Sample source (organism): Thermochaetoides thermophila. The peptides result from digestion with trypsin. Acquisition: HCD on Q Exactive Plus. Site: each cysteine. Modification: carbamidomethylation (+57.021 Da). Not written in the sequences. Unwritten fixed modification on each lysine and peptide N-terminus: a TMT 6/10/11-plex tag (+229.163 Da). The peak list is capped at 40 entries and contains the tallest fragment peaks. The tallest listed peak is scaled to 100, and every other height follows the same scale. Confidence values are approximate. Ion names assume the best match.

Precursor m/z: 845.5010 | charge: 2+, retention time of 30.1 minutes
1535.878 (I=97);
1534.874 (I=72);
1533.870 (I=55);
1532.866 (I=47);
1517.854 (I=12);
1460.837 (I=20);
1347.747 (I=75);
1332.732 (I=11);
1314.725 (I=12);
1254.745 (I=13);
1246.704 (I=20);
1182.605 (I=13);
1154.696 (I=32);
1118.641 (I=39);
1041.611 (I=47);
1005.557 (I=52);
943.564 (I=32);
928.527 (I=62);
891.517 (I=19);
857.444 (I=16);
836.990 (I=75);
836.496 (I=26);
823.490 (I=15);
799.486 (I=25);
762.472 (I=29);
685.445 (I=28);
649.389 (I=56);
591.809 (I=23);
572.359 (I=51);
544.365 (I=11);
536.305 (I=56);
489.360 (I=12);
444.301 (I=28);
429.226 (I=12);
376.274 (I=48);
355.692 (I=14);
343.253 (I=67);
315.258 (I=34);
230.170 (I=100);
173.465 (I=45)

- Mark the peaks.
  230.170 (tag ion), 315.258 (a1), 343.253 (b1), 376.274 (y1), 444.301 (b2), 536.305 (y2), 544.365 (a3), 572.359 (b3), 649.389 (y3), 685.445 (b4), 762.472 (y4), 799.486 (b5), 836.496 (prec-H2O++), 836.990 (prec-NH3++), 891.517 (y5), 928.527 (b6), 1005.557 (y6), 1041.611 (b7), 1118.641 (y7), 1154.696 (b8), 1246.704 (y8), 1314.725 (b9), 1347.747 (y9)

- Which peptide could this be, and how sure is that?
  ITQLNEILCK
Probability correct: 99%

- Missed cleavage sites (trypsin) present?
  Zero missed sites.

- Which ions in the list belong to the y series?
  y1, y2, y3, y4, y5, y6, y7, y8 and y9.

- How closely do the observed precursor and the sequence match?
  Theoretical m/z 845.5023; mass error -1.6 ppm.

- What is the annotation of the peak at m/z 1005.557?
  m/z 1005.557 is assigned as y6, that is, the last 6 residues (NEILCK), charge 1+.